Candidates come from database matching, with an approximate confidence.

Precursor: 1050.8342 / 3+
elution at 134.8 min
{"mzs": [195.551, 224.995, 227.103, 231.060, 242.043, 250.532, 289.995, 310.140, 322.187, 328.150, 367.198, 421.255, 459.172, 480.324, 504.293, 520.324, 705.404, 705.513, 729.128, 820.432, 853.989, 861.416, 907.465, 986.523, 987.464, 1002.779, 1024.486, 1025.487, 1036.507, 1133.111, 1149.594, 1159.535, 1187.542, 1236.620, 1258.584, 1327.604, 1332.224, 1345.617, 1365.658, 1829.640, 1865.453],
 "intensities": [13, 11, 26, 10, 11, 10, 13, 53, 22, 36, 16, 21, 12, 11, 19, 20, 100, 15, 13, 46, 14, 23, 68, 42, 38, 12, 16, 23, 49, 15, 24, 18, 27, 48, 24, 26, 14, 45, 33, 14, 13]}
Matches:
1. VPVAHGEGNYYASPETIESLESN(deam)GQVVFR [0.99]
Formula: C139H208N36O48
Calculated monoisotopic mass: 3149.4942 Da
Precursor error: -4.3 ppm
Backbone bonds with an ion: 16 of 28
Protein match: Phosphoribosylformylglycinamidine synthase subunit PurQ (purQ, Q8KCS5)
Fragment annotation: 227.103 PE internal, 310.140 PET-H2O internal, 322.187 y2, 328.150 PET internal, 421.255 y3, 504.293 b5, 520.324 y4, 705.404 y6, 820.432 y7, 861.416 b9, 907.465 y8, 1024.486 b10, 1036.507 y9, 1149.594 y10, 1187.542 b11, 1236.620 y11, 1258.584 b12, 1327.604 b13-H2O, 1345.617 b13, 1365.658 y12

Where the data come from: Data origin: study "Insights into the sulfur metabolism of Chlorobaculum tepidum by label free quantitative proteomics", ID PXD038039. organism=Chlorobaculum tepidum TLS. Conditions of this sample: material: whole cell lysate; time: 40 hours post incubation. Digestion was done with trypsin. Precursor fragmentation: HCD.